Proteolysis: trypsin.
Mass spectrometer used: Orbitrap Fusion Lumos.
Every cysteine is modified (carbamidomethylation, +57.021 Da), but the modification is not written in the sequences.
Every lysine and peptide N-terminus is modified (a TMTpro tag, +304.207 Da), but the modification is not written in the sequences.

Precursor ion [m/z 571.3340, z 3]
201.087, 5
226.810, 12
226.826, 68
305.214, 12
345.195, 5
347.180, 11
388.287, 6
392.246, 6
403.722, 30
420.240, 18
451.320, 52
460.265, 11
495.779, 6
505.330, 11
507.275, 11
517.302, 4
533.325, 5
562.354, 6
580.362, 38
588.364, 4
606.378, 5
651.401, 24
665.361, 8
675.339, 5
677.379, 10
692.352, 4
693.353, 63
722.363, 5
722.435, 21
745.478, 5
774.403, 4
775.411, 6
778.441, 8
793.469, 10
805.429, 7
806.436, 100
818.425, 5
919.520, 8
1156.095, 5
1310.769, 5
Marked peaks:
451.320 → y1 +K
580.362 → y2 +E
651.401 → y3 +A
722.435 → y4 +A
793.469 → y5 +A
420.240 → b1 +N(+0.98)
507.275 → b2 +S
693.353 → b3 +W
806.436 → b4 +L
919.520 → b5 +L
562.354 → y2-H2O
675.339 → b3-H2O
392.246 → a1
665.361 → a3
778.441 → a4
201.087 → int AE
305.214 → whole tag
Candidates:
1. N(+0.98)SWLLAAAEK (99%)
PTMs: deamidation on N1; Theoretical neutral mass: 1710.9802 Da; Bonds covered: 9 of 9; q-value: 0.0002; Precursor neutral mass: 1710.980 Da; Order not fixed by the main ion series: none